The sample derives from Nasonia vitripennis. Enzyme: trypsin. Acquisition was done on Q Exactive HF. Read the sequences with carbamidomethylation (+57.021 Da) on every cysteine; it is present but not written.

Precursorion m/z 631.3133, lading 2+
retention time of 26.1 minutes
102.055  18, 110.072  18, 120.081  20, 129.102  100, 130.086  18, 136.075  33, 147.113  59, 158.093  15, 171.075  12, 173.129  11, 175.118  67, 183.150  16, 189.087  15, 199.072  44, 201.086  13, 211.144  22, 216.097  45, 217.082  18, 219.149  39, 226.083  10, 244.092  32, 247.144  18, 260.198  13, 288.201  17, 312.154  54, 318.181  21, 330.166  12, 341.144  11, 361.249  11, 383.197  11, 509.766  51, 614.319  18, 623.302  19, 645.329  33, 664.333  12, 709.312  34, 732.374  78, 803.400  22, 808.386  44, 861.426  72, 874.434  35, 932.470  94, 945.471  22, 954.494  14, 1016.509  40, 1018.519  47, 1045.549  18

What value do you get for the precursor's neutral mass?
1260.612 Da [(m/z − 1.00728) × 2].

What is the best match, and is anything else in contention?
  ESIAENQETIK | very likely

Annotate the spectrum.
129.102: y1-H2O, 932.470: y8, 861.426: y7, 147.113: y1, 312.154: b3-H2O, 199.072: b2-H2O, 217.082: b2, 102.055: a1, 130.086: y1-NH3, 1045.549: y9, 189.087: a2, 260.198: y2, 330.166: b3, 361.249: y3, 383.197: b4-H2O
Looks chimeric with: FVAAAASSGSPAAR [z=2] - 175.118: y1, 247.144: b2, 318.181: b3, 645.329: y7, 803.400: y9, 874.434: y10, 945.471: y11, 1016.509: y12